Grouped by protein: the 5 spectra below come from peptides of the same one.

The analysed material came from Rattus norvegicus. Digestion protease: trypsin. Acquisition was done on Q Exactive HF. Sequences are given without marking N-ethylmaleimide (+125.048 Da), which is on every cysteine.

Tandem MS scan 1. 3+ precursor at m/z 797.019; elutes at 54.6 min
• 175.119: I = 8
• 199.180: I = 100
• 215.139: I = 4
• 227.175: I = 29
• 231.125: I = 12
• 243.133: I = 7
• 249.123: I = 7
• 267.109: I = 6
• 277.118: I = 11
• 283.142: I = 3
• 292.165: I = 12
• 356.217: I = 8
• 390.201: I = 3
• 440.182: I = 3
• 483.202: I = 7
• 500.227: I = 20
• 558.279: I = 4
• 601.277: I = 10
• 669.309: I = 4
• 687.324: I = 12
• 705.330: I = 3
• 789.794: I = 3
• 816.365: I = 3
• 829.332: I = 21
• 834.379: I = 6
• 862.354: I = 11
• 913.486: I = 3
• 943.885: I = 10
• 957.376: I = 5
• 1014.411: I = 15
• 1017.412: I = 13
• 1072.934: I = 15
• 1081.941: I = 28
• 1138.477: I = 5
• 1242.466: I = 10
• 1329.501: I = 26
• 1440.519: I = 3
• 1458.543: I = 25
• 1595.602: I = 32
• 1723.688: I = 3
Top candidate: LIEFYKHESCGQCTPCR
Estimated confidence: very high
Peaks accounted for: y1 175.119 | a2 199.180 | int(IE-CO) 215.139 | b2 227.175 | int(IE) 243.133 | int(EF-CO) 249.123 | int(HE) 267.109 | int(EF) 277.118 | int(YK) 292.165 | b3 356.217 | int(IEF) 390.201 | int(EFY) 440.182 | y3-NH3 483.202 | y3 500.227 | y4 601.277 | y11-NH3²⁺ 789.794 | y5 829.332 | y12²⁺ 862.354 | b7-H2O 913.486 | y13²⁺ 943.885 | y7 1014.411 | y14²⁺ 1017.412 | y15-H2O²⁺ 1072.934 | y15²⁺ 1081.941 | y16²⁺ 1138.477 | y8 1242.466 | y9 1329.501 | y10-H2O 1440.519 | y10 1458.543 | y11 1595.602 | y12 1723.688

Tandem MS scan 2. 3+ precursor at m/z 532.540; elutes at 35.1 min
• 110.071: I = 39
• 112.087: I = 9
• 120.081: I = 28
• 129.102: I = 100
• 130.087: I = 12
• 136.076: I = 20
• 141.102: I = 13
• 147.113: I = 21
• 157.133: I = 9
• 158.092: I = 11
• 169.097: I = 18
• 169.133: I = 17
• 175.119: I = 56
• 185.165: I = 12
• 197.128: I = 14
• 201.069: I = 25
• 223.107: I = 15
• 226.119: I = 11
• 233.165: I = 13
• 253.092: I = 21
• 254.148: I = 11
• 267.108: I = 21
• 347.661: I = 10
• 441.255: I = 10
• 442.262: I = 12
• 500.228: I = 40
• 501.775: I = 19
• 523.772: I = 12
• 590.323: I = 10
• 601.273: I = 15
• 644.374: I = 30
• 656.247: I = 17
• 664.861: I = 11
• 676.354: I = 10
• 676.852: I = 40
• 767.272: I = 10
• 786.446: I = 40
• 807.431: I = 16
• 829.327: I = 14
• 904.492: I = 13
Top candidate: HESCGQCTPCR
Estimated confidence: very high
Peaks accounted for: H immonium 110.071 | R-NH3 immonium 112.087 | y1-NH3 158.092 | y1 175.119 | b2 267.108 | y3 500.228 | y4 601.273 | y9-H2O²⁺ 656.247 | b6 767.272 | y5 829.327

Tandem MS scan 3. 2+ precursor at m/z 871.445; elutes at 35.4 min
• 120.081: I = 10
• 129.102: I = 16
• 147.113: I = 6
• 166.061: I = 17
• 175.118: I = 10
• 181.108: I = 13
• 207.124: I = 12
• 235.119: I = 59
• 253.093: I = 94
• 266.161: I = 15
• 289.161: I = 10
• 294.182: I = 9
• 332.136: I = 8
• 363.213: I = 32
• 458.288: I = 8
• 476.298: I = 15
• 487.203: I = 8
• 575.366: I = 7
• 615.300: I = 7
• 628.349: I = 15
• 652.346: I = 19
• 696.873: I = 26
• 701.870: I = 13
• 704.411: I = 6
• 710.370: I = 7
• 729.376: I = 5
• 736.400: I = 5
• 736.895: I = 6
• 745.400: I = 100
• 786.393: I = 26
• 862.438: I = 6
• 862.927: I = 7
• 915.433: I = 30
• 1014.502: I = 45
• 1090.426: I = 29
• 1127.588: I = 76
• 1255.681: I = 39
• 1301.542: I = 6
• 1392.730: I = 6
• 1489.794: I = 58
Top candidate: HDPHKLVEGCLVGGR
Estimated confidence: very high
Peaks accounted for: y1 175.118 | int(PH-CO) 207.124 | int(PH) 235.119 | b2 253.093 | int(HK) 266.161 | y3 289.161 | b3-H2O 332.136 | int(PHK) 363.213 | int(PHKL) 476.298 | b4 487.203 | int(PHKLV) 575.366 | b5 615.300 | y11²⁺ 628.349 | y12²⁺ 696.873 | int(PHKLVE) 704.411 | b6-H2O 710.370 | y6 729.376 | y13-H2O²⁺ 736.400 | y13²⁺ 745.400 | y7 786.393 | p-H2O²⁺ 862.438 | p-NH3²⁺ 862.927 | y8 915.433 | y9 1014.502 | y10 1127.588 | y11 1255.681 | y12 1392.730 | y13 1489.794

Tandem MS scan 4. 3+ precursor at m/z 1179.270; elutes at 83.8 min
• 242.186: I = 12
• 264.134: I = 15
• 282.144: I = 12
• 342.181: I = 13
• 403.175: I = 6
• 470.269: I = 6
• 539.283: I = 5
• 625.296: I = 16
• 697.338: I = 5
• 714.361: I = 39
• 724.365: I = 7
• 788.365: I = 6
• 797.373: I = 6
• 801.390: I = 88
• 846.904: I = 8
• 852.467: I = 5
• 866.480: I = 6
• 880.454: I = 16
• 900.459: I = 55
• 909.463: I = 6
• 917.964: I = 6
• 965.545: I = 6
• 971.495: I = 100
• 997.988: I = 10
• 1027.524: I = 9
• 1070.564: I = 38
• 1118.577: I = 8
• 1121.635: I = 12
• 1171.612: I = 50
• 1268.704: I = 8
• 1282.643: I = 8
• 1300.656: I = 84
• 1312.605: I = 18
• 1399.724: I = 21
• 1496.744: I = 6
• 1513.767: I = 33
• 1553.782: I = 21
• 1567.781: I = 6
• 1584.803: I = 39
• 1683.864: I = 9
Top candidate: LKPPFPADVGVFGCPTTVANVETVAVSPTICR
Estimated confidence: very high
Peaks accounted for: b2 242.186 | int(PPF) 342.181 | y2 403.175 | int(PADVGV) 539.283 | int(PPFPAD) 625.296 | y5-NH3 697.338 | y5 714.361 | y6 801.390 | b8 866.480 | y7 900.459 | b17-H2O²⁺ 917.964 | b9 965.545 | y8 971.495 | y9 1070.564 | b21²⁺ 1118.577 | b11 1121.635 | y10 1171.612 | b12 1268.704 | y11-H2O 1282.643 | y11 1300.656 | y12 1399.724 | y13-NH3 1496.744 | y13 1513.767 | b14 1553.782 | y14-NH3 1567.781 | y14 1584.803 | y15 1683.864

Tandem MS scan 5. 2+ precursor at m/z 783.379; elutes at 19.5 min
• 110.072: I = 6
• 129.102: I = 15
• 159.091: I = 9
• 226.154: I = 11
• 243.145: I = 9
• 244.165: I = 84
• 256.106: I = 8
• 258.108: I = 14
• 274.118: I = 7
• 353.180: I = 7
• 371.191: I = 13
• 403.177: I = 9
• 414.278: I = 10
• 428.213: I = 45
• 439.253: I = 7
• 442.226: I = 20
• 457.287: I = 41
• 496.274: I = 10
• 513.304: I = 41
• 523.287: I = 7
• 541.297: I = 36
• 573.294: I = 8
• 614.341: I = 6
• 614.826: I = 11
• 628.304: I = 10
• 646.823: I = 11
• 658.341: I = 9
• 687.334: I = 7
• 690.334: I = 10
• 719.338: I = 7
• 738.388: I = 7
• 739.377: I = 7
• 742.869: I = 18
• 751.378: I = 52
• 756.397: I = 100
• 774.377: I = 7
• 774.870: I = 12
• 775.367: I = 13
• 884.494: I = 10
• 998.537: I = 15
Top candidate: WSFM(ox)NKPSDGRPK
Estimated confidence: very high
Peaks accounted for: y1-H2O 129.102 | W immonium 159.091 | y2-H2O 226.154 | int(NK) 243.145 | y2 244.165 | b2-H2O 256.106 | b2 274.118 | b3-H2O 403.177 | int(KPSD) 428.213 | y4 457.287 | y10²⁺ 573.294 | y11-CH4SO²⁺ 614.826 | y11²⁺ 646.823 | y12-CH4SO²⁺ 658.341 | y12²⁺ 690.334 | y7-H2O 738.388 | y7-NH3 739.377 | p-CH4SO²⁺ 751.378 | y7 756.397 | p-H2O²⁺ 774.377 | p-NH3²⁺ 774.870 | p-NH3²⁺ iso1 775.367 | y8 884.494 | y9 998.537

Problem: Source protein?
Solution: NADH dehydrogenase [ubiquinone] flavoprotein 1, mitochondrial (Ndufv1, A0A8I6ALF5).

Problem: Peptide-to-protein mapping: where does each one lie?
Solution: WSFMNKPSDGRPK (99-111), HDPHKLVEGCLVGGR (133-147), LKPPFPADVGVFGCPTTVANVETVAVSPTICR (225-256), LIEFYKHESCGQCTPCR (370-386), HESCGQCTPCR (376-386).

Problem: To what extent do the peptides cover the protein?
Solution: covered=77; length=464 residues; coverage=17%